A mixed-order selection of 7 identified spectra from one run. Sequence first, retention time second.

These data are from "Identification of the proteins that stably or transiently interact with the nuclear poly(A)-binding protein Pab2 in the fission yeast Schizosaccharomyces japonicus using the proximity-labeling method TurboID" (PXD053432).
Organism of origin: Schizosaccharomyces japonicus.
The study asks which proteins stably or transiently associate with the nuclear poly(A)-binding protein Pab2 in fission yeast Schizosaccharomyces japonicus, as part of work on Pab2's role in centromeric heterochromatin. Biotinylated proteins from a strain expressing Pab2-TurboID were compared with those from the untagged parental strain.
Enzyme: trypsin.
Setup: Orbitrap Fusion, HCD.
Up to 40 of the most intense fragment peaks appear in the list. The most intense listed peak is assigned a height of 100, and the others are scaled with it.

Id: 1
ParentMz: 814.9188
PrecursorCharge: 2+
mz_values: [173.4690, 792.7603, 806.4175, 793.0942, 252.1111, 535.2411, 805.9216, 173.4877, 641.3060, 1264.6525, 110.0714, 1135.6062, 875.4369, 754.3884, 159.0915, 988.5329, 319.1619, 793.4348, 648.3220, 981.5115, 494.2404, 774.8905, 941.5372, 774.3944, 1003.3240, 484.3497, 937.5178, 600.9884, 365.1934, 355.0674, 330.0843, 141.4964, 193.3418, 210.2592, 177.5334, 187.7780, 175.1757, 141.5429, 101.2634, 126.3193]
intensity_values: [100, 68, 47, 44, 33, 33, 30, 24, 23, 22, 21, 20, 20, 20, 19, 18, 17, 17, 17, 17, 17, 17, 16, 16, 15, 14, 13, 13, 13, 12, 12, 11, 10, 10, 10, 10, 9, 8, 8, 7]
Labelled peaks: 319.16 [y3], 535.24 [y5], 648.32 [y6], 875.44 [y8], 988.53 [y9], 1135.61 [y10], 1264.65 [y11], 252.11 [b2], 365.19 [b3], 494.24 [b4], 641.31 [b5], 754.39 [b6], 981.51 [b8], 805.92 [parent-H2O^2], 806.42 [parent-NH3^2], 110.07 [imm H]
Assignment: HNLEFINILTDDGK - near certain
Eluted at 52.8 min

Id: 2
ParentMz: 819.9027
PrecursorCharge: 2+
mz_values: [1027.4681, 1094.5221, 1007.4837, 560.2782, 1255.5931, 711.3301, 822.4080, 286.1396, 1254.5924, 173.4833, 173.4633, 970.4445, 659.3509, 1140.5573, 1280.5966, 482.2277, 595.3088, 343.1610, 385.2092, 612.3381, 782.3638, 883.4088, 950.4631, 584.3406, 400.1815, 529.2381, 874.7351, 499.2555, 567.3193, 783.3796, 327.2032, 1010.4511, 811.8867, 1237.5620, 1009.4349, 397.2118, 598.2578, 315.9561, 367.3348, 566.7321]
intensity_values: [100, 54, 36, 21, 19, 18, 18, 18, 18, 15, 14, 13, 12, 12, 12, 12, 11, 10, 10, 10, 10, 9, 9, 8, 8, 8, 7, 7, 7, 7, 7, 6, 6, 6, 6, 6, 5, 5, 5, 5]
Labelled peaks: 397.21 [y3], 711.33 [y6], 782.36 [y7], 883.41 [y8], 970.44 [y9], 1027.47 [y10], 1140.56 [y11], 1254.59 [y12], 286.14 [b3], 385.21 [b4], 499.26 [b5], 612.34 [b6], 1010.45 [y10-NH3], 1237.56 [y12-NH3], 482.23 [b5-NH3], 595.31 [b6-NH3], 584.34 [a6], 327.20 [IVN internal], 1255.59 [y12 isotope]
Assignment: GDIVNIGSTAGQESYK - near certain
Eluted at 34.0 min

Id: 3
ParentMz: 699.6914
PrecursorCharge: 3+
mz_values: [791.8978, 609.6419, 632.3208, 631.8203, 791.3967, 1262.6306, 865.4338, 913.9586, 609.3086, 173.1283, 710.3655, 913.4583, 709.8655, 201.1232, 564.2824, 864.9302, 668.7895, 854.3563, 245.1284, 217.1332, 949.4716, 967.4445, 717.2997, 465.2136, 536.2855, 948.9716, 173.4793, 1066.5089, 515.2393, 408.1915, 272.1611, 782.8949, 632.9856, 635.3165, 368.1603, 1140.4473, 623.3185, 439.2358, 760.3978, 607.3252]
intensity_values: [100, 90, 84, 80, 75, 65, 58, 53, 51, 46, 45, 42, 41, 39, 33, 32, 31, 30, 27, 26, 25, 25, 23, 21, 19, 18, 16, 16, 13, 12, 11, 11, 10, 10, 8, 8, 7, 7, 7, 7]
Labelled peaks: 515.24 [y4], 717.30 [y6], 854.36 [y7], 967.44 [y8], 1066.51 [y9], 1262.63 [y11], 631.82 [y11^2], 709.87 [y13^2], 791.40 [y14^2], 864.93 [y15^2], 913.46 [y16^2], 609.31 [y16^3], 948.97 [y17^2], 632.99 [y17^3], 201.12 [b2], 272.16 [b3], 173.13 [a2], 217.13 [PF-CO internal], 245.13 [PF internal], 368.16 [FYG internal], 408.19 [PFY internal], 465.21 [PFYG internal], 564.28 [PFYGV internal], 609.64 [y16^3 isotope], 632.32 [y11^2 isotope], 710.37 [y13^2 isotope], 791.90 [y14^2 isotope], 865.43 [y15^2 isotope], 913.96 [y16^2 isotope], 949.47 [y17^2 isotope]
Assignment: SIAPFYGVPVVLHSDHC[Carbamidomethyl]AK - near certain
Eluted at 44.1 min

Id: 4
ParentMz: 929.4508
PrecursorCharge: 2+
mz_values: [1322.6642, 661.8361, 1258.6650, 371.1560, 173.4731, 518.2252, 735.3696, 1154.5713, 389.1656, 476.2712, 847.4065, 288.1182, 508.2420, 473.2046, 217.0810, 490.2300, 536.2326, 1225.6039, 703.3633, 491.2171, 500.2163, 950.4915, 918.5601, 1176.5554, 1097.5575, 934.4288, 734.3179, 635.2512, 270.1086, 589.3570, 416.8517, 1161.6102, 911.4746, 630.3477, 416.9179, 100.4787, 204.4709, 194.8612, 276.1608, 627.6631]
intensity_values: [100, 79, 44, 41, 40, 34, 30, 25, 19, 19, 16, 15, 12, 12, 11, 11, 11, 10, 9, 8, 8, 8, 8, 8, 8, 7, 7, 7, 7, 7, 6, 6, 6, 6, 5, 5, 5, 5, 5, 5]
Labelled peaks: 276.16 [y2], 476.27 [y4], 589.36 [y5], 950.49 [y8], 1097.56 [y9], 1154.57 [y10], 1225.60 [y11], 1322.66 [y12], 661.84 [y12^2], 735.37 [y13^2], 217.08 [b2], 288.12 [b3], 389.17 [b4], 536.23 [b5], 1161.61 [y11-CH4SO], 1258.67 [y12-CH4SO], 270.11 [b3-H2O], 371.16 [b4-H2O], 518.23 [b5-H2O], 508.24 [a5], 635.25 [PAGFM[Oxidation]D internal]
Assignment: TDATFPAGFM[Oxidation]DVISIEK - near certain
Eluted at 54.4 min

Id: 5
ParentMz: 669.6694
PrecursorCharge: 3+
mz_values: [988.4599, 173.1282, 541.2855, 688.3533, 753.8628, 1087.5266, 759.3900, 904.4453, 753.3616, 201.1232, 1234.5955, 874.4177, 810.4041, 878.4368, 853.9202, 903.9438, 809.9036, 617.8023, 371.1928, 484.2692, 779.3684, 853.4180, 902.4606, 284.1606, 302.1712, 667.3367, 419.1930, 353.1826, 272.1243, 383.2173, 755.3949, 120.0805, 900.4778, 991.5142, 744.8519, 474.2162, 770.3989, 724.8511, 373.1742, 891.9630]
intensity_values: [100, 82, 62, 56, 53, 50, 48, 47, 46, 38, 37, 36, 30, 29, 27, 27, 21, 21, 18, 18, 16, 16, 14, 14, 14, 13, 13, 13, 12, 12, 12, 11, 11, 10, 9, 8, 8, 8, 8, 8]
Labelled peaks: 383.22 [y3], 541.29 [y5], 688.35 [y6], 759.39 [y7], 874.42 [y8], 988.46 [y9], 1087.53 [y10], 1234.60 [y11], 617.80 [y11^2], 667.34 [y12^2], 724.85 [y13^2], 753.36 [y14^2], 809.90 [y15^2], 853.42 [y16^2], 903.94 [y17^2], 201.12 [b2], 302.17 [b3], 744.85 [y14-NH3^2], 284.16 [b3-H2O], 371.19 [b4-H2O], 755.39 [b8-H2O], 902.46 [b9-H2O], 173.13 [a2], 272.12 [GDV internal], 373.17 [SLGD internal], 419.19 [GDVF internal], 120.08 [imm F], 753.86 [y14^2 isotope], 810.40 [y15^2 isotope], 853.92 [y16^2 isotope], 904.45 [y17^2 isotope]
Assignment: SLTSLGDVFVNDAFGTAHR - near certain
Eluted at 58.0 min

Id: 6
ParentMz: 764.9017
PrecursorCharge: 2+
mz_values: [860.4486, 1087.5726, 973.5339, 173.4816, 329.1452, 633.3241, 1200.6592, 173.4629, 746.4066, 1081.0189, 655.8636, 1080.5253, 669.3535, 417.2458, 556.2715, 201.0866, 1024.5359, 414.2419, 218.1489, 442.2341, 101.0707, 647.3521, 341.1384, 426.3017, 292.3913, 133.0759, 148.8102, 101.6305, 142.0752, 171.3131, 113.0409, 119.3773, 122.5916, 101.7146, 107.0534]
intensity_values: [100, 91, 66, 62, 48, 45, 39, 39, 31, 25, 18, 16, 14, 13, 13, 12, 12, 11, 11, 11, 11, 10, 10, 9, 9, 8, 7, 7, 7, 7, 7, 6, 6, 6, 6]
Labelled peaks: 218.15 [y2], 417.25 [y4], 633.32 [y6], 746.41 [y7], 860.45 [y8], 973.53 [y9], 1087.57 [y10], 1200.66 [y11], 201.09 [b2], 329.15 [b3], 442.23 [b4], 556.27 [b5], 669.35 [b6], 655.86 [y12-H2O^2], 101.07 [imm Q]
Assignment: AEQLNLNLTDAQAK - near certain
Eluted at 37.5 min

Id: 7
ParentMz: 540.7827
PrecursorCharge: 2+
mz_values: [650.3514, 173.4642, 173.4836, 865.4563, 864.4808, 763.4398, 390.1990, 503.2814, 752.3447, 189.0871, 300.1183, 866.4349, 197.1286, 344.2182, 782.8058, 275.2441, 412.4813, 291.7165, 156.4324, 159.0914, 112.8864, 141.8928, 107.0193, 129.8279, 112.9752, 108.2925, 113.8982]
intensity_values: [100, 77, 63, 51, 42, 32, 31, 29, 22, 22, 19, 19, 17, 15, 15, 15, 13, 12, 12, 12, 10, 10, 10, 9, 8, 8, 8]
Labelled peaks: 390.20 [y4], 503.28 [y5], 650.35 [y6], 763.44 [y7], 864.48 [y8], 300.12 [b3-H2O], 189.09 [a2]
Assignment: DTTLFLGGEK - near certain
Eluted at 37.9 min